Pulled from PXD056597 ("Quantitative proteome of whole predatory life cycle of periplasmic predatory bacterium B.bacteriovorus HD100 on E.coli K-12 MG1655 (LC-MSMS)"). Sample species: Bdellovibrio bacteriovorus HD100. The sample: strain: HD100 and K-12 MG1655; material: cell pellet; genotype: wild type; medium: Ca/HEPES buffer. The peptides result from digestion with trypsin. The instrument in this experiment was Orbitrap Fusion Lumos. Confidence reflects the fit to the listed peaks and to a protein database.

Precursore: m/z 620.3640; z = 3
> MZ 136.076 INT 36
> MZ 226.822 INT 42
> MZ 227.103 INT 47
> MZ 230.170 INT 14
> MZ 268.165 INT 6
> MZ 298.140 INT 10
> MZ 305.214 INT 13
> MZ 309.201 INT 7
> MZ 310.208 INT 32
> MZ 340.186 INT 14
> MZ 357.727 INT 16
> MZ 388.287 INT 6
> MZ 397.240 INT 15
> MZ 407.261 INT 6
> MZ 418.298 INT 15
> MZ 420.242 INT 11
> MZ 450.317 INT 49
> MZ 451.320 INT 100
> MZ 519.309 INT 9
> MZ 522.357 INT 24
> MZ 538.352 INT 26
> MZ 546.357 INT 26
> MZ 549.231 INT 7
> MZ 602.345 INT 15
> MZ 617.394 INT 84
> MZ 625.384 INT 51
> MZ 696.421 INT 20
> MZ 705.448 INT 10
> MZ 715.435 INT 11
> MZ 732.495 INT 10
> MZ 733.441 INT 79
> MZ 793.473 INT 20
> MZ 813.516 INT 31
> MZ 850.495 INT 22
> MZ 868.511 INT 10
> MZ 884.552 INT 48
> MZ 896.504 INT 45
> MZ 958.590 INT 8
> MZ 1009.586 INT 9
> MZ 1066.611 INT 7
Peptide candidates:
#1 [+304.2071]-DVTLYIGPASSK[+304.2071] [99%]
PTMs: a TMTpro tag on the N-terminus and a TMTpro tag on K12
Formula: C72[13C]14H141N15[15N]4O25
Mass error: +0.2 ppm
Bonds covered: 10 of 11
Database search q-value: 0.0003
Neutral mass: 1858.070 Da
Residues whose order the peaks leave open: T3-L4
Fragment assignments: y1 at 451.320, y2 at 538.352, y3 at 625.384, y4 at 696.421, y5 at 793.473, y5²⁺ at 397.240, y6 at 850.495, b1 at 420.242, b2 at 519.309, b4 at 733.441, b5 at 896.504, b6 at 1009.586, b7 at 1066.611, b3-H2O at 602.345, b4-H2O at 715.435, a4 at 705.448, a5 at 868.511, int IGP at 268.165, imm(Y) at 136.076, intact tag at 305.214